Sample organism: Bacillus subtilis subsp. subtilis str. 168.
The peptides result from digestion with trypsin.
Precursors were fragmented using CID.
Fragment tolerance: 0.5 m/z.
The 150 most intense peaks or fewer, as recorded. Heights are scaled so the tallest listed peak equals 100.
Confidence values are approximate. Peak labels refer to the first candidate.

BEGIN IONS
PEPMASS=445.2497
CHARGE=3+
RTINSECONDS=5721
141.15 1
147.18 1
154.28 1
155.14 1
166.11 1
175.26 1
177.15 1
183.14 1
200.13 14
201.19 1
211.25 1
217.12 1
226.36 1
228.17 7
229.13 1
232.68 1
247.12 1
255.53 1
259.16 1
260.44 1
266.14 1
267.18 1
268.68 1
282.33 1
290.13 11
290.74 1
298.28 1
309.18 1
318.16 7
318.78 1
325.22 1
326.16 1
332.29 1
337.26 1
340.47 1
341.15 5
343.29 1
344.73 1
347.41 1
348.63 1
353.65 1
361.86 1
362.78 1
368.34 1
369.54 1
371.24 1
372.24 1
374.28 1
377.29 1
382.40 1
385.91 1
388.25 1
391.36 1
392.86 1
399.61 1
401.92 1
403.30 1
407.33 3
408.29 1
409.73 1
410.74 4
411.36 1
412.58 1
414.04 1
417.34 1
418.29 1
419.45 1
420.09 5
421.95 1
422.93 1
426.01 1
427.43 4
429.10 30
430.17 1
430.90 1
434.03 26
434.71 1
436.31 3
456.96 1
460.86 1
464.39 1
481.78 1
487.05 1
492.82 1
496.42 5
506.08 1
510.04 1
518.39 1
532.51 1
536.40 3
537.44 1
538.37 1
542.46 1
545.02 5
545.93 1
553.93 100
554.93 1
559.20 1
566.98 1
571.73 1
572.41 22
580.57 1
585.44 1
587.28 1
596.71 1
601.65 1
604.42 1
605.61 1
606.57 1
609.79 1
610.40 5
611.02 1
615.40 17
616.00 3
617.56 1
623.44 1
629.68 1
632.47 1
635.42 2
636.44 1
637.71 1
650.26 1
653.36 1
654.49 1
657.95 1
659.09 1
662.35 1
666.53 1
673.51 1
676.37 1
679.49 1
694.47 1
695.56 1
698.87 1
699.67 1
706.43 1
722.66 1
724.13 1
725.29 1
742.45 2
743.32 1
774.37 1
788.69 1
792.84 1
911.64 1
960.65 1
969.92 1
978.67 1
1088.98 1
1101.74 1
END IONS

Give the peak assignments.
- y3 +FLK, 407.33
- y4 +E, 536.40
- y5++ +V, 318.16
- y8++ +LDK, 496.42
- y9++ +D, 553.93
- y10++ +I, 610.40
- b2 +NI, 228.17
- y9-H2O++, 545.02
- b6-H2O++, 341.15
- a2, 200.13
- y3 M+1, 408.29
- y4 M+1, 537.44

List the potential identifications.
NIDLDKVEFLK
Estimated confidence: 99%
Close rivals: none close

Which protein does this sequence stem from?
Malate-2H(+)/Na(+)-lactate antiporter (mleN, P54571), residues 217 to 227.

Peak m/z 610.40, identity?
Identity of m/z 610.40: y10++ - the last 10 residues (IDLDKVEFLK), charge 2+.

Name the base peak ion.
The ion y9++ gives the peak at m/z 553.93; it corresponds to the last 9 residues (DLDKVEFLK), charge 2+.

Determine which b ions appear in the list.
b2.